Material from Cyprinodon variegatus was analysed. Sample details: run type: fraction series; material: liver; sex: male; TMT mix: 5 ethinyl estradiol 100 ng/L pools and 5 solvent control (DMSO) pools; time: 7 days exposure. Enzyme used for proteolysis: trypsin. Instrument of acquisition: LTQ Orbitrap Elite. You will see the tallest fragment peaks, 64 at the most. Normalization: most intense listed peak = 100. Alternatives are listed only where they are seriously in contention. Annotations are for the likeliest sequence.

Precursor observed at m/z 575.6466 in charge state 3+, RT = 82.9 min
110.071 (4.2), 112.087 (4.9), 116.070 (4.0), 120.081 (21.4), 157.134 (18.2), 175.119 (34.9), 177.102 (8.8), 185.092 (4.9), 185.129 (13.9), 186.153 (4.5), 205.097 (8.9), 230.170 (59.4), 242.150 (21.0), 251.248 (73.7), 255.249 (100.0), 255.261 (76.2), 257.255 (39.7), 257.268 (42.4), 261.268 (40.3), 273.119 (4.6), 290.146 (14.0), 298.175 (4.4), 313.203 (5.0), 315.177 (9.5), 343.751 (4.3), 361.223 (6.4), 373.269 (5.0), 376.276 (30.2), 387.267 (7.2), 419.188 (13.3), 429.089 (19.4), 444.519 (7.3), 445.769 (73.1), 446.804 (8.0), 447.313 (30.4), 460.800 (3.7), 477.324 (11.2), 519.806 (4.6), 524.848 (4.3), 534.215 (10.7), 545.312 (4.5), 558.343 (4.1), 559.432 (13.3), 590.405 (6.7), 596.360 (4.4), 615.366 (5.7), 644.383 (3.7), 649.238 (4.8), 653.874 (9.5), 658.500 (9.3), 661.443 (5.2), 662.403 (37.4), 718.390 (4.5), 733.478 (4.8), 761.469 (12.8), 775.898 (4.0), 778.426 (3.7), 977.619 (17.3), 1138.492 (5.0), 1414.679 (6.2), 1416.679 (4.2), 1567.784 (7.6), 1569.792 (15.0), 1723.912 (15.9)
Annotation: y1 +R = 175.119, y2 +D = 290.146, y3 +E = 419.188, y4 +D = 534.215, y5 +D = 649.238, y10 = 1138.492, b2 2+ +[+229.1629]-K[+229.1629]V = 343.751, b3 2+ +S = 387.267, b4 2+ +F = 460.800, b5 +G = 977.619, b7 2+ +VD = 596.360, b8 2+ +D = 653.874, b9 2+ +E = 718.390, y2-NH3 = 273.119, a1 = 559.432, a2 = 658.500, Imm-R-NH3 = 112.087, Imm-F = 120.081, whole tag = 230.170
Matches:
1) [+229.1629]-K[+229.1629]VSFGVDDEDR, 0.99
PTMs: a TMT 6/10/11-plex tag on the N-terminus and a TMT 6/10/11-plex tag on K1 | Monoisotopic mass: 1723.9147 Da | Error: +1.9 ppm | Matched intensity: 23% | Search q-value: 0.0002 | Order taken from the database: none